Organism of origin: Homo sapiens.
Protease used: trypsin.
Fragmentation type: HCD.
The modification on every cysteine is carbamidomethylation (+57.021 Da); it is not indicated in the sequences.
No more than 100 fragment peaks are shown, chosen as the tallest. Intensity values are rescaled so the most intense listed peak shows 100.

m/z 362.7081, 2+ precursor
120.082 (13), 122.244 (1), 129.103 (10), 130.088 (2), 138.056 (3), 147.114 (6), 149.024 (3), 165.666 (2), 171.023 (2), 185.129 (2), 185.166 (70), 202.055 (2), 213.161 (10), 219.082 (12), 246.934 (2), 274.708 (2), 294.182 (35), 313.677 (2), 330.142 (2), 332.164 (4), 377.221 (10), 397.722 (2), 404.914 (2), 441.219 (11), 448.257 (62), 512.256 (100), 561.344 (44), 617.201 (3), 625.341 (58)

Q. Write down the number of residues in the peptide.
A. 6 amino acid residues.

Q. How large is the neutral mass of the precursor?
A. Evaluating 2 × (m/z − 1.00728) gives 723.402 Da.

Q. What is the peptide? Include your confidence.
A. VLAM[Oxidation]FK - secure

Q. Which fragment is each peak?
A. 147.11 is y1, 294.18 is y2, 441.22 is y3, 512.26 is y4, 625.34 is y5, 213.16 is b2, 129.10 is y1-H2O, 130.09 is y1-NH3, 377.22 is y3-CH4SO, 448.26 is y4-CH4SO, 561.34 is y5-CH4SO, 185.17 is a2, 185.13 is int(LA), 219.08 is int(AM[Oxidation]), 332.16 is int(LAM[Oxidation]), 120.08 is Imm-F

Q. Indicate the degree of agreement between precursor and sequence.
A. theoretical_mz=362.7067; error=+3.7 ppm.

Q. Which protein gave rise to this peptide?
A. Olfactory receptor 51E2 (OR51E2, Q9H255), residues 302 to 307.